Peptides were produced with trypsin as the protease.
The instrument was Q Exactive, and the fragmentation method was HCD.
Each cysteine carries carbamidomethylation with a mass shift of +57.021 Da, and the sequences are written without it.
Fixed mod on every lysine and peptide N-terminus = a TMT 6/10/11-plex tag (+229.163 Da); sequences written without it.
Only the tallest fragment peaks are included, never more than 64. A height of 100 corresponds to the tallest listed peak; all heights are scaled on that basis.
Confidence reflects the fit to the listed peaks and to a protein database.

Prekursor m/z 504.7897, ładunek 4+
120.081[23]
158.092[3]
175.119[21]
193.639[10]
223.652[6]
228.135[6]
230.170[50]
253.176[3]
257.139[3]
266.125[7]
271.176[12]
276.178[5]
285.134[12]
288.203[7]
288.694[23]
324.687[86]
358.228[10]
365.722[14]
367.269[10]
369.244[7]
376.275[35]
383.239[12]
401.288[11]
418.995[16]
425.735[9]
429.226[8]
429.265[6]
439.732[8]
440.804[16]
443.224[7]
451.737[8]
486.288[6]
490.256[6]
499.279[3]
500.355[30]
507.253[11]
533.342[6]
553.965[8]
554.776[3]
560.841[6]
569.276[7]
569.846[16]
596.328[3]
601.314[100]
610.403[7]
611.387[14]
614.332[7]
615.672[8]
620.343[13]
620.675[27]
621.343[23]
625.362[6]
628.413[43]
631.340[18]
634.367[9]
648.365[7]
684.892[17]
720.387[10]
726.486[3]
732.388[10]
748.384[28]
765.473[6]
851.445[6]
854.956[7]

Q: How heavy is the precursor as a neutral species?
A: Neutral mass: 2015.130 Da; formula: (m/z − 1.00728) × 4.

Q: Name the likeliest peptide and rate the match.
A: RFDTEEEFKK
P(correct): 99%

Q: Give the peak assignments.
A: b3++ at 324.69, whole tag at 230.17, y1 at 376.28, immonium F at 120.08, b3-NH3 at 631.34, y7++ at 684.89, y3++ at 440.80, y5++ at 569.85, b1++ at 193.64, y2++ at 367.27, b4-NH3 at 732.39, y6++ at 634.37, b5++ at 439.73, b3 at 648.37, y6-H2O++ at 625.36, b2 at 533.34, y5-H2O++ at 560.84
Likely co-fragmented peptide: QAGDFHQVIIR, 3+, precursor 504.95. Ions: y1 at 175.12, y2 at 288.20, y3 at 401.29, b2 at 429.27, b3 at 486.29, y4 at 500.36, b4 at 601.31, y5 at 628.41, b5 at 748.38, y6 at 765.47